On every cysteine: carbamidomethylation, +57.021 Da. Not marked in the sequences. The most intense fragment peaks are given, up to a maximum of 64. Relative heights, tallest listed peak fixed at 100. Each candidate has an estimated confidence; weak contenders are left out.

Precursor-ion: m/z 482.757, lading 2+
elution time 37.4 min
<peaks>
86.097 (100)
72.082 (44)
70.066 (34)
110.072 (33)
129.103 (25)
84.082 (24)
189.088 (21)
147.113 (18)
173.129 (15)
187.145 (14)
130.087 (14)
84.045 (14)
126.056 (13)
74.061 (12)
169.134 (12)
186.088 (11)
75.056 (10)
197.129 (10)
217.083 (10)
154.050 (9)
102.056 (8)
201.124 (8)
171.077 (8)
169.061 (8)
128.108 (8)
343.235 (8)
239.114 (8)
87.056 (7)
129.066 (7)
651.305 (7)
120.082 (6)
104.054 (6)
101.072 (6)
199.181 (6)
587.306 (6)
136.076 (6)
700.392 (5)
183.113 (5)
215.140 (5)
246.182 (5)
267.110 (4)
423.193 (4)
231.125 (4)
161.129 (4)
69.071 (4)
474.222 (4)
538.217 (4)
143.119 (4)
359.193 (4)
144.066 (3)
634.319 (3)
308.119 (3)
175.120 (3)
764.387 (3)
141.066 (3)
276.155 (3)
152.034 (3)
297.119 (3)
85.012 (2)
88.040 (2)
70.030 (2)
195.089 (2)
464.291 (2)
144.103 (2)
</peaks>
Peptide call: no confident match

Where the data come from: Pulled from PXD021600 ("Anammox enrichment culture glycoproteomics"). Species listed for the study: Candidatus Kuenenia stuttgartensis and Candidatus Brocadia sapporoensis. Recorded for this sample: material: enrichment culture biomass. Protease used: trypsin. Peptides were fragmented with HCD and the spectra were recorded on Q Exactive.